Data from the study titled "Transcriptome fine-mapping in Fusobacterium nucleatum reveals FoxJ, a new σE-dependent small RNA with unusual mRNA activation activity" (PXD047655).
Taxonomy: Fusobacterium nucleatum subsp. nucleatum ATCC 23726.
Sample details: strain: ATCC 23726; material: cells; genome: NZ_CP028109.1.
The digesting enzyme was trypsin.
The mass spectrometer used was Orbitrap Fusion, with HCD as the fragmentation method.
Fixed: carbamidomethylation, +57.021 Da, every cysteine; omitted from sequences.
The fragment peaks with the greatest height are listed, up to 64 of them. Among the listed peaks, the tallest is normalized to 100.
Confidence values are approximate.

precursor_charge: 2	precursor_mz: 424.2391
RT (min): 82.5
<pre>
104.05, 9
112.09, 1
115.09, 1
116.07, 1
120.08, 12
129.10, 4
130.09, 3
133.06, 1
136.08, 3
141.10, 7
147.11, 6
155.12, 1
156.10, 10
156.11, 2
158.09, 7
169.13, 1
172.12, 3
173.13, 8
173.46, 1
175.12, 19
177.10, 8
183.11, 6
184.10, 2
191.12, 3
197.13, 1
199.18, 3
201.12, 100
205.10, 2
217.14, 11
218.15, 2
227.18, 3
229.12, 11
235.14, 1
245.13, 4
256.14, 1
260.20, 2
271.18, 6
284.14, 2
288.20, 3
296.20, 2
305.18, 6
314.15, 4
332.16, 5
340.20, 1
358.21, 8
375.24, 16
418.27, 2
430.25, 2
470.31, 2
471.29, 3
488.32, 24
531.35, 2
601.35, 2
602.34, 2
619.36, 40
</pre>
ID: DIMLSLR
Probability correct: 0.99
Runners-up: -
Calculated mass: 846.4633 Da
Cleavages seen: 5 of 6
Protein: Dihydropteroate synthase (folP, D5RF44)
Neutral mass: 846.464 Da
Order not shown by the fragments: D1-I2
Peak annotations: 175.12 y1, 288.20 y2, 375.24 y3, 488.32 y4, 619.36 y5, 229.12 b2, 158.09 y1-NH3, 271.18 y2-NH3, 358.21 y3-NH3, 470.31 y4-H2O, 471.29 y4-NH3, 601.35 y5-H2O, 602.34 y5-NH3, 201.12 a2, 332.16 a3, 217.14 internal IM-CO, 245.13 internal IM, 104.05 Imm-M, 112.09 Imm-R-NH3